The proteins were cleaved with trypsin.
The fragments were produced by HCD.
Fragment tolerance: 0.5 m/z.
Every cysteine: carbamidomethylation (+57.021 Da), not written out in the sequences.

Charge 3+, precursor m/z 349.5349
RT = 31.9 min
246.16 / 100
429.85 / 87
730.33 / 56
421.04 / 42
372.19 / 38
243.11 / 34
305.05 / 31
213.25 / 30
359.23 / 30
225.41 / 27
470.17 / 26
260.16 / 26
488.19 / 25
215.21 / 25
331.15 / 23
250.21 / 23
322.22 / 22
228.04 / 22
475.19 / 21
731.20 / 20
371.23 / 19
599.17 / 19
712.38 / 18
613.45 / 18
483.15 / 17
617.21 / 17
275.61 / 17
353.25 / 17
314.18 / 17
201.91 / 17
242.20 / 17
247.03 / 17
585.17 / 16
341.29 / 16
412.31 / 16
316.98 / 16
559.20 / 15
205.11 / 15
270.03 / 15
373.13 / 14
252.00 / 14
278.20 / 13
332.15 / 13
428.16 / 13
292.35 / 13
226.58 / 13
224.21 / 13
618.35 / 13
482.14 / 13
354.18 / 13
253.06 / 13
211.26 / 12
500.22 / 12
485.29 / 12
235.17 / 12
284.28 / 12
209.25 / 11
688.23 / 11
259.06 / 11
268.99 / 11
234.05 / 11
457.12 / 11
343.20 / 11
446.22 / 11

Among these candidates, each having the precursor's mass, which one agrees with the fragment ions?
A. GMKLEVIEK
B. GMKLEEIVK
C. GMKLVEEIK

The peptide is GMKLEEIVK (B).

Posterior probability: 95%
Explained peaks:
228.04 y2-H2O
246.16 y2
359.23 y3
429.85 y7²⁺
488.19 y4
559.20 b5
617.21 y5
688.23 b6
730.33 y6
731.20 y6 iso1